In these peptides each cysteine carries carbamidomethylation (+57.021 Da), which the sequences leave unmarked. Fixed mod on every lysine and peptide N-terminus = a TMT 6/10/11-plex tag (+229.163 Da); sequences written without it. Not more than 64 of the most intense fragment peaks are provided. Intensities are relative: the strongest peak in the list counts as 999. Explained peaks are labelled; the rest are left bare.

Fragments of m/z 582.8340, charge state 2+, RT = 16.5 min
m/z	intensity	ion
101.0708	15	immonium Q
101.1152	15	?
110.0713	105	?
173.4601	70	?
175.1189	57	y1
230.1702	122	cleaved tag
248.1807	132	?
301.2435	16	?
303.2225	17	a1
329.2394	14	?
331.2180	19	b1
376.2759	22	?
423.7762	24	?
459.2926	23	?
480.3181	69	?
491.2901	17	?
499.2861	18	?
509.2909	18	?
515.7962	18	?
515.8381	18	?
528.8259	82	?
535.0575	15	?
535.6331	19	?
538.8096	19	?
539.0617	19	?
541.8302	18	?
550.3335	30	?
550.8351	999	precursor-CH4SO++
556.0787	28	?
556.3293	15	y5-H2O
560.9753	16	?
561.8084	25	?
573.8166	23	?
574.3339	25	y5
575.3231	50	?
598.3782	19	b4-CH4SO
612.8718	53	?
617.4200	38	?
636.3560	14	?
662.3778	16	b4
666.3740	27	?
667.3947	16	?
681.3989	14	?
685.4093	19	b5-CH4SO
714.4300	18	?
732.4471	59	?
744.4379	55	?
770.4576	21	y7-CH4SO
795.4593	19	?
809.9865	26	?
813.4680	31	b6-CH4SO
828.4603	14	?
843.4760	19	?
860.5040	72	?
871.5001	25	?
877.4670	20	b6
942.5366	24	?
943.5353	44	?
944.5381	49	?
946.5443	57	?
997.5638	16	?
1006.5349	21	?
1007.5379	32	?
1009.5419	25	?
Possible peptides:
1. TM[+15.9949]LASQIR [90%]
PTMs: oxidation on M2; Formula: C46[13C]4H90N13[15N]O15S; Monoisotopic mass: 1163.6535 Da; Mass error: -0.1 ppm; Explained intensity: 46%; Cleavages seen: 5 of 7; Protein: Coiled-coil domain-containing protein 39 (CCDC39, Q9UFE4)

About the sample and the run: Origin (species): Homo sapiens. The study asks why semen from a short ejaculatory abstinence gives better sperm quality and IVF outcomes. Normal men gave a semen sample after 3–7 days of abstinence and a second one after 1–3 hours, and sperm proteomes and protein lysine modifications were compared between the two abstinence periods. Digestion enzyme: trypsin. Recorded with HCD fragmentation (instrument: Orbitrap Fusion).